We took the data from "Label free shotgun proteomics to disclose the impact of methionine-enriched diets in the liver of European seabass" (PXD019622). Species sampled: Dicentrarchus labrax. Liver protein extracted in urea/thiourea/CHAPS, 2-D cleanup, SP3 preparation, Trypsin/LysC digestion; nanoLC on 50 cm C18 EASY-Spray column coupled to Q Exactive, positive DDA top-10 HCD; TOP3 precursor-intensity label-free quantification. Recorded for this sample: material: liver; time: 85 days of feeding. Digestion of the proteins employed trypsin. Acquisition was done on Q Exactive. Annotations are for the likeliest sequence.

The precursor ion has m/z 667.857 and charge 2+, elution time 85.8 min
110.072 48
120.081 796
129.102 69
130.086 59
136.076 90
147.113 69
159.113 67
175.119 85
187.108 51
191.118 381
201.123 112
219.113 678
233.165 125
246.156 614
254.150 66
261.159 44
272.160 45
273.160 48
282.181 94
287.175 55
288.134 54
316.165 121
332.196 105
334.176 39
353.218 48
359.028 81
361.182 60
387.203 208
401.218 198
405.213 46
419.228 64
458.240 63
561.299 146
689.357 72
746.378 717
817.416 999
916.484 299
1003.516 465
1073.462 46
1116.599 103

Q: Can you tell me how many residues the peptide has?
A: Residue count: 13.

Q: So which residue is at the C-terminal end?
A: That is arginine (R).

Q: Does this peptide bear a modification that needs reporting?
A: No, none.

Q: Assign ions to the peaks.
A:
175.119	y1 +R
246.156	y2 +A
361.182	y3 +D
561.299	y5 +SL
689.357	y6 +Q
746.378	y7 +G
817.416	y8 +A
916.484	y9 +V
1003.516	y10 +S
1116.599	y11 +L
219.113	b2 +FA
332.196	b3 +L
419.228	b4 +S
401.218	b4-H2O
191.118	a2
159.113	int. SV-CO
187.108	int. SV
201.123	int. LS
254.150	int. ALS-H2O
272.160	int. ALS
120.081	imm. F

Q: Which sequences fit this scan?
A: FALSVAGQSLDAR (very strong, 99%)

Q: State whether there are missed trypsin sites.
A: None were missed.

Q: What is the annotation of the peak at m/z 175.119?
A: The annotation at m/z 175.119 is y1, which stands for the last residue (R), charge 1+.

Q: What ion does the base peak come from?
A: Assignment for m/z 817.416: y8, i.e. the last 8 residues (AGQSLDAR), charge 1+.